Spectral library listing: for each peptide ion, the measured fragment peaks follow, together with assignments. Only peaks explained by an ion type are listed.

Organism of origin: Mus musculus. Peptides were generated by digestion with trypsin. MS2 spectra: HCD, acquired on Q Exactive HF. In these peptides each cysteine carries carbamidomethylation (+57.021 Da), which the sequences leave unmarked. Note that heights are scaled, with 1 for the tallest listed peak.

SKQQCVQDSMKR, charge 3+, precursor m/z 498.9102
101.071,0.58 (Q immonium)
104.053,0.20 (M immonium)
133.043,0.26 (C(cam) immonium)
175.119,0.68 (y1)
198.124,0.21 (b2-18)
216.134,0.72 (b2)
261.148,0.17 (y4^2+)
344.194,0.18 (b3)
521.292,0.60 (y4)
567.754,0.19 (y9-17^2+)
631.288,0.33 (y10-18^2+)
631.787,0.42 (y10-17^2+)
636.315,1.00 (y5)
747.345,0.45 (y6-17)
764.372,0.77 (y6)
863.436,0.21 (y7)
1023.471,0.16 (y8)
How sure: near certain, 99%